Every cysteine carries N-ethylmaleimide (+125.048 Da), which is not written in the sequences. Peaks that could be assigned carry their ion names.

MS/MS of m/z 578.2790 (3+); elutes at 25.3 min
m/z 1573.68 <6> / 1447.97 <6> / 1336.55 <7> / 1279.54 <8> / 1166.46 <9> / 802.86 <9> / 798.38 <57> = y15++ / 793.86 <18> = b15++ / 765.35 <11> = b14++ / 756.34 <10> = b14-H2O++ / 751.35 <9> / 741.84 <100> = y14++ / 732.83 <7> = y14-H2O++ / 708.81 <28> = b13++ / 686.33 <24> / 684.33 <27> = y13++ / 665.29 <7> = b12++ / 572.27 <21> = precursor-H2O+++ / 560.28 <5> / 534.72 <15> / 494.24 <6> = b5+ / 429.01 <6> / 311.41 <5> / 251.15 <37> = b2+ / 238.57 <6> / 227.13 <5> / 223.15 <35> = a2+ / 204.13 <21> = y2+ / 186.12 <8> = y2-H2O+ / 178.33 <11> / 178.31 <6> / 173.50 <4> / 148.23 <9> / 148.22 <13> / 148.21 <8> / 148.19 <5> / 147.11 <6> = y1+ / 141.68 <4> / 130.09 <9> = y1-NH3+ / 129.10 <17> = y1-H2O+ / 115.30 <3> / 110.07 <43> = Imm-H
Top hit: HLDGAESYRNEGSLGK
Conf.: 99%
Runners-up: -
Mods: none
Chemical formula: C72H113N23O27
Theoretical neutral mass: 1731.8176 Da
Error: -1.4 ppm
Share of listed intensity explained: 72%
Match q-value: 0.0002
Measured neutral mass: 1731.815 Da
Residues the ladder does not order: G4-A5, E6-G12

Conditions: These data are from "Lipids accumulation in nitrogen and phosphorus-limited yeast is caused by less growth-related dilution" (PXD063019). The study's record names Yarrowia lipolytica and Rhodotorula toruloides. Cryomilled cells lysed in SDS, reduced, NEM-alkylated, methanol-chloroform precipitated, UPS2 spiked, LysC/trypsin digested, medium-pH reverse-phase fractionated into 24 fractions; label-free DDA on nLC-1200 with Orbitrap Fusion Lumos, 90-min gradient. Sample conditions: strain: IFO0880; material: cells; method: label-free data-dependent acquisition, Orbitrap Fusion Lumos. Digestion: trypsin. Spectra were acquired by HCD fragmentation.